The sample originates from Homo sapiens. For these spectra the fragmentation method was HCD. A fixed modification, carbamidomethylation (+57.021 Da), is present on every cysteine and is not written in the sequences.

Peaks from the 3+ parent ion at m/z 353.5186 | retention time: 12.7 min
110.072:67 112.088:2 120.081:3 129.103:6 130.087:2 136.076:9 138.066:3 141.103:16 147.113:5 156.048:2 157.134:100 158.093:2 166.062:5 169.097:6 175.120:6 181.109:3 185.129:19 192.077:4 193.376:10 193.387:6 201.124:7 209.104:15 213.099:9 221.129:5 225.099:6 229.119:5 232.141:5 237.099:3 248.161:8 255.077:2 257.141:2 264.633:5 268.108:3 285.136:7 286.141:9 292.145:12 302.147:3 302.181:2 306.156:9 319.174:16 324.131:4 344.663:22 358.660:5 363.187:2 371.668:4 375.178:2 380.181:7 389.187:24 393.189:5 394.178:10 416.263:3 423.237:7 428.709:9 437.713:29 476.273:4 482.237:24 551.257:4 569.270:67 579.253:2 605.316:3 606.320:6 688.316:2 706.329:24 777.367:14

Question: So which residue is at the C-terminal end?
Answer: Arginine (R)

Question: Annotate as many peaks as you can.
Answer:
110.072,H immonium
112.088,R-NH3 immonium
136.076,Y immonium
141.103,internal PA-CO
157.134,a_2
158.093,y_1-NH3
169.097,internal PA
175.120,y_1
181.109,internal AH-CO
185.129,b_2
209.104,internal AH
225.099,internal HS
232.141,y_2
285.136,y_5++
292.145,y_8+++
302.147,y_3-NH3
306.156,internal PAH
319.174,y_3
344.663,y_6-H2O++
380.181,y_7-H2O++
389.187,y_7++
393.189,internal PAHS
428.709,y_8-H2O++
437.713,y_8++
482.237,y_4
551.257,y_5-H2O
569.270,y_5
688.316,y_6-H2O
706.329,y_6
777.367,y_7

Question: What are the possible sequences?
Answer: ALPAHSYSGR
Reliability: firm, 99%